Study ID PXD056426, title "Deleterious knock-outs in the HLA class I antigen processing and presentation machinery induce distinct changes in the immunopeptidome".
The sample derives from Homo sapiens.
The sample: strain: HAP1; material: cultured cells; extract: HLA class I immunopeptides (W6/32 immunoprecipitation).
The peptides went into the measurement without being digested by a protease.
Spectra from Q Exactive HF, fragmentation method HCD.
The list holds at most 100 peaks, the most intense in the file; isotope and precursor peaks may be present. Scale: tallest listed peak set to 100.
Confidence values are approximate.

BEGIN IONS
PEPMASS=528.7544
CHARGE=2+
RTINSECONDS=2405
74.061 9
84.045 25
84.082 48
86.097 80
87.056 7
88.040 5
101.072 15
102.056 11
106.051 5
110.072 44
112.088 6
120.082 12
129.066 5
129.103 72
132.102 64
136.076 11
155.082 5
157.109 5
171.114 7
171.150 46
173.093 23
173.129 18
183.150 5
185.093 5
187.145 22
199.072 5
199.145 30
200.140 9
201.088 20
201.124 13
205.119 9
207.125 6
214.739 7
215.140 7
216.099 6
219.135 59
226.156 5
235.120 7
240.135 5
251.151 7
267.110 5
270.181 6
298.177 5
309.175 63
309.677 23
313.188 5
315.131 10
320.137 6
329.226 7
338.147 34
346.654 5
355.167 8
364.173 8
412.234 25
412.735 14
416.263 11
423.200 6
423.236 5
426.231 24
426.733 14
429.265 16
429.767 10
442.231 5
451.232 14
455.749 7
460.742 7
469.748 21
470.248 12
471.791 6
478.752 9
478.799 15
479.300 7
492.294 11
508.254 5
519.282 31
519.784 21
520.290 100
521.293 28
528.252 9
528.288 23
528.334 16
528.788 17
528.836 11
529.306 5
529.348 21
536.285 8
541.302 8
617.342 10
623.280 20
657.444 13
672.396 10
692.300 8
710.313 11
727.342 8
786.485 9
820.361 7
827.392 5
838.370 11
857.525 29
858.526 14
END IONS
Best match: AEHLGDSQSL
Conf.: 0.99
Modifications: none
Formula: C43H69N13O18
Calculated monoisotopic mass: 1055.4884 Da
Error: +5.6 ppm
Backbone bonds with an ion: 8 of 9
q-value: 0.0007
Protein match: 1-phosphatidylinositol 3-phosphate 5-kinase (PIKFYVE, Q9Y2I7)
Residues: 1139-1148
Protein's organism: Homo sapiens
Order taken from the database: A1-E2
Ions assigned:
mz,ion
84.045,Imm-E-H2O
86.097,Imm-L/I
88.040,Imm-D
101.072,Imm-Q
102.056,Imm-E
110.072,Imm-H
132.102,y1
173.093,a2
201.088,b2
201.124,y2-H2O
219.135,y2
320.137,b3-H2O
338.147,b3
346.654,b7-H2O²⁺
423.200,internal HLGD
423.236,a4
451.232,b4
508.254,b5
623.280,b6
692.300,b7-H2O
710.313,b7
820.361,b8-H2O
838.370,b8